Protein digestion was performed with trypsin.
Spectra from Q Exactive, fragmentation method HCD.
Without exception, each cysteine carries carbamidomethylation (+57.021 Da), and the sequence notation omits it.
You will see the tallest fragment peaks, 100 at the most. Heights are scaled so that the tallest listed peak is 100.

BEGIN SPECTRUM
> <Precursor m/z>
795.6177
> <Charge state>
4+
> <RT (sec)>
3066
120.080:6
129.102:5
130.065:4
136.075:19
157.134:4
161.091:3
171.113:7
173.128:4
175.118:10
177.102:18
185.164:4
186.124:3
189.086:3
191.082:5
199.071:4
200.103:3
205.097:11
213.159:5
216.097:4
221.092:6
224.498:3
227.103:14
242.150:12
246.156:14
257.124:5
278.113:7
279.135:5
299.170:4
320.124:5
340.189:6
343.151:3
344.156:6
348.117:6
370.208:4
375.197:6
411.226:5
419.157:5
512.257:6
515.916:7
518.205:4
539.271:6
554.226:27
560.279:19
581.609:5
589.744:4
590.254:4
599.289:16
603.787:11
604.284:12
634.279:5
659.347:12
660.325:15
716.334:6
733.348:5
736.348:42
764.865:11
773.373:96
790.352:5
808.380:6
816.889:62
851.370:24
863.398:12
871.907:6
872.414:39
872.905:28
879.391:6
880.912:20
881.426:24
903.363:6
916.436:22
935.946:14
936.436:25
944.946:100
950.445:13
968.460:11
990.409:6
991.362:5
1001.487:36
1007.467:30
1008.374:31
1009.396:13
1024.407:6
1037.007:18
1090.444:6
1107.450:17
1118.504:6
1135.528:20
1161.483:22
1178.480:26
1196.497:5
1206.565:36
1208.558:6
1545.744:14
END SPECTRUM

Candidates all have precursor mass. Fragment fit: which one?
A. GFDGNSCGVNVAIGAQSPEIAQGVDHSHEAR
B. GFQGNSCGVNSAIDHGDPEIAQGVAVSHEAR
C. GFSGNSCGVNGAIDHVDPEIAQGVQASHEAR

Select A (GFDGNSCGVNVAIGAQSPEIAQGVDHSHEAR). The counts of b and y ions that match are 27 for A, 6 for B and 6 for C.

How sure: 0.99
Fragment annotation:
175.118 y1+ +R
246.156 y2+ +A
375.197 y3+ +E
512.257 y4+ +H
599.289 y5+ +S
736.348 y6+ +H
851.370 y7+ +D
950.445 y8+ +V
1007.467 y9+ +G
1135.528 y10+ +Q
1206.565 y11+ +A
603.787 y11++
660.325 y12++ +I
1545.744 y14+ +PE
773.373 y14++
515.916 y14+++
816.889 y15++ +S
880.912 y16++ +Q
916.436 y17++ +A
944.946 y18++ +G
1001.487 y19++ +I
1037.007 y20++ +A
205.097 b2+ +GF
320.124 b3+ +D
1008.374 b10+
1107.450 b11+ +V
1178.480 b12+ +A
1118.504 y10-NH3+
716.334 y13-NH3++
764.865 y14-NH3++
808.380 y15-NH3++
871.907 y16-H2O++
872.414 y16-NH3++
935.946 y18-H2O++
936.436 y18-NH3++
991.362 b10-NH3+
177.102 a2+
171.113 internal-VA
200.103 internal-AQ
216.097 internal-QS
227.103 internal-PE
242.150 internal-AIG
257.124 internal-GAQ
340.189 internal-PEI
344.156 internal-GAQS
370.208 internal-GVNV
411.226 internal-PEIA
120.080 imm. F
604.284 y11++ isotope